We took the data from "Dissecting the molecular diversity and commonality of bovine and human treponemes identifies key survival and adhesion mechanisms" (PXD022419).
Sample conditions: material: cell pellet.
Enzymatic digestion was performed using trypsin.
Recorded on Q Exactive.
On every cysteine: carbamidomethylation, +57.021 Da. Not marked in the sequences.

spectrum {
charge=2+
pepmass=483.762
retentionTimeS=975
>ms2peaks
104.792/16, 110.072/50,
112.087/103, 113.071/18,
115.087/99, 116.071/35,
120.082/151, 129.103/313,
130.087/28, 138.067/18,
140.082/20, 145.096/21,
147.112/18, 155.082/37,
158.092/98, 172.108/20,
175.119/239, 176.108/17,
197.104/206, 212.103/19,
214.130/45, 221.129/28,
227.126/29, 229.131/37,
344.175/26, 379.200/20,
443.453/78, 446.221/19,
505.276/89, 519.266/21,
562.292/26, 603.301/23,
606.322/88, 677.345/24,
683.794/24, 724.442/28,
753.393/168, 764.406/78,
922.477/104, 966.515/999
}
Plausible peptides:
#1 GRFTGTTAR (confident)
PTMs: none; Elemental formula: C40H67N15O13; Explained intensity: 65%; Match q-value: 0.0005; From protein: F420-0--gamma-glutamyl ligase (FUT82_04200, A0A0B7GWU1); Residues: 2-10; Neutral mass: 965.509 Da; Order not shown by the fragments: G1-R2, T6-A8
Assigned peaks:
175.119 y1
505.276 y5
606.322 y6
753.393 y7
214.130 b2
519.266 b5
158.092 y1-NH3
229.131 y2-NH3
197.104 b2-NH3
344.175 b3-NH3
966.515 precursor
112.087 imm. R-NH3
120.082 imm. F